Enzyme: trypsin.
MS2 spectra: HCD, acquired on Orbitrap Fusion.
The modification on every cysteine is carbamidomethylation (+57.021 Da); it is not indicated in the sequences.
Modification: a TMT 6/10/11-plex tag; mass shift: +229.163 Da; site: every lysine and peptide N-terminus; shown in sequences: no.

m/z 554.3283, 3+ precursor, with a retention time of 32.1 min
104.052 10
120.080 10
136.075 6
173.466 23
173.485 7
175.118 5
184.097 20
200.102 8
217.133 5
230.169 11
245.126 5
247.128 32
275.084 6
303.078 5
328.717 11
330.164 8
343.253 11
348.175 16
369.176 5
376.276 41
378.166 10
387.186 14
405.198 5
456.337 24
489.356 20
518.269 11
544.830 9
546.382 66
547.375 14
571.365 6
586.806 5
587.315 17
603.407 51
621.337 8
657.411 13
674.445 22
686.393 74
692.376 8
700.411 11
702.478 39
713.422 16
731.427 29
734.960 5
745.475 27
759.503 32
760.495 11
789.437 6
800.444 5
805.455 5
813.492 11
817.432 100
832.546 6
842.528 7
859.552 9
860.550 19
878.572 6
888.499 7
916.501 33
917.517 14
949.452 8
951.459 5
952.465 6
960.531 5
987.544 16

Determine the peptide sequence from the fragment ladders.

The precursor appears at m/z 554.3283 with charge 3+; its neutral mass is 1659.963 Da.

y ions, from the C-terminus, starting at water plus a proton (19.018):
y1 376.276: +357.258 = K(+229.16)
y2 489.356: +113.080 = L/I
y3 546.382: +57.026 = G
y4 674.445: +128.063 = Q
y5 745.475: +71.030 = A
Step from the last y ion to MH+: 915.50 = a gap, not read here

Take a proton (1.007) as the start and read the b series from the N-terminus:
b1 343.253: +342.246 = L/I with the terminal +229.16
b2 456.337: +113.084 = L/I
b3 571.365: +115.028 = D
b4 686.393: +115.028 = D
b5 817.432: +131.039 = M
b6 916.501: +99.069 = V
b7 987.544: +71.043 = A

The peptide matched here is LIDDMVAQGLK; its mass is calculated as 1659.964 Da. Caveat: nothing in these steps tells L from I.

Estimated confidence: 99%
What each peak is:
imm. M: 104.052
int. AQ: 200.102
whole tag: 230.169
b1: 343.253
y1: 376.276
b2: 456.337
y2: 489.356
y3: 546.382
b3: 571.365
y4-NH3: 657.411
y4: 674.445
b4: 686.393
y5: 745.475
a5: 789.437
b5: 817.432
b6: 916.501
b7: 987.544